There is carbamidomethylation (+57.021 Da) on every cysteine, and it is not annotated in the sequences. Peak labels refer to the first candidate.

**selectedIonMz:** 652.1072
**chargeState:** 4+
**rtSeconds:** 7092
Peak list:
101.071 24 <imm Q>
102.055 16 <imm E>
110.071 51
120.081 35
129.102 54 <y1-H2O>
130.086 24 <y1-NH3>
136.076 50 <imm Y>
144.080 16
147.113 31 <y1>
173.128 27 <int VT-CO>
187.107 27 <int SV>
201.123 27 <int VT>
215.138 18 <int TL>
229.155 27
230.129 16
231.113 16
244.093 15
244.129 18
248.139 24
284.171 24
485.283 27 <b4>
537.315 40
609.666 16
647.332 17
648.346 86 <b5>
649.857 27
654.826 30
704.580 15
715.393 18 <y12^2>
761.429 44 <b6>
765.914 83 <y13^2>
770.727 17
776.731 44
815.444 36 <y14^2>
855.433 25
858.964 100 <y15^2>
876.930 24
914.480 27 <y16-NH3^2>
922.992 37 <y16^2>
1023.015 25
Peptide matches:
1. NRTLYLQSVTSIEERTRPNLSK	fairly confident
Modified residues: none
Molecular formula: C111H189N35O37
Mass error: +0.5 ppm
Observed mass: 2604.400 Da
Order not shown by the fragments: N1-L4, S11-S21

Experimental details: Taxonomy: Homo sapiens. Recorded for this sample: material: brain; extract: sarkosyl-insoluble fraction; method: label-free LC-MS/MS, Q Exactive Plus. Digestion of the proteins employed trypsin. The data were collected using HCD fragmentation.